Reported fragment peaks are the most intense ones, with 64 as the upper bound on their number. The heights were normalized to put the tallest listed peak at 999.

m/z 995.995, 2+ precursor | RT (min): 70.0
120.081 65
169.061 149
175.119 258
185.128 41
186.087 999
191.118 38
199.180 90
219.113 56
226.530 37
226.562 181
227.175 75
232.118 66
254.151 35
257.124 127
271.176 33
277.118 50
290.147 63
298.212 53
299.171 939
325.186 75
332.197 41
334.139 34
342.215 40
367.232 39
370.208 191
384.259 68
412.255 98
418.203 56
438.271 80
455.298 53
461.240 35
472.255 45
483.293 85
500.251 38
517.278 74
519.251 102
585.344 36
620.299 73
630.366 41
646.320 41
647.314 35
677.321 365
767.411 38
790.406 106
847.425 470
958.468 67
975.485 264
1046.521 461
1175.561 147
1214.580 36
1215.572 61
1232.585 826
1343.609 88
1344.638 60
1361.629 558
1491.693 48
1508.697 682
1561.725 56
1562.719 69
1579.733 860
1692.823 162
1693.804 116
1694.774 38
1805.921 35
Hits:
  GQLIAFEGEAQGLGTTQDR, 0.99
Theoretical neutral mass: 1989.9756 Da | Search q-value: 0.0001 | Protein match: Uncharacterized protein (Ferpe_0931, H9UBZ9) | Protein positions: 66-84 | Order not fixed by the main ion series: G1-Q2
Marked peaks:
- immonium F, 120.08
- b(2)-NH3, 169.06
- y(1), 175.12
- IA internal, 185.13
- b(2), 186.09
- AF-CO internal, 191.12
- LI-CO internal, 199.18
- AF internal, 219.11
- LI internal, 227.18
- AQG internal, 257.12
- a(3), 271.18
- FE internal, 277.12
- y(2), 290.15
- LIA internal, 298.21
- b(3), 299.17
- IAF internal, 332.20
- FEG internal, 334.14
- AQGL internal, 370.21
- a(4), 384.26
- b(4), 412.26
- y(3), 418.20
- a(5), 455.30
- IAFE internal, 461.24
- b(5), 483.29
- y(4), 519.25
- y(5), 620.30
- b(6), 630.37
- y(6), 677.32
- y(7), 790.41
- y(8), 847.43
- y(9), 975.49
- y(10), 1046.52
- y(11), 1175.56
- y(12)-H2O, 1214.58
- y(12), 1232.59
- y(13)-H2O, 1343.61
- y(13), 1361.63
- y(14), 1508.70
- y(15)-H2O, 1561.73
- y(15)-NH3, 1562.72
- y(15), 1579.73
- y(16), 1692.82

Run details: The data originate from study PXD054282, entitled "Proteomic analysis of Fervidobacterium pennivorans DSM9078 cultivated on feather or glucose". organism=Fervidobacterium pennivorans DSM 9078. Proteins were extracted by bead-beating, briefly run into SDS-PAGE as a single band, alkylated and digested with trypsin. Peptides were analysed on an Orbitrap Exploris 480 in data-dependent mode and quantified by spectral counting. Recorded for this sample: strain: DSM 9078; genome: CP003260. Protein digestion was performed with trypsin. Spectra were acquired on Orbitrap Exploris 480.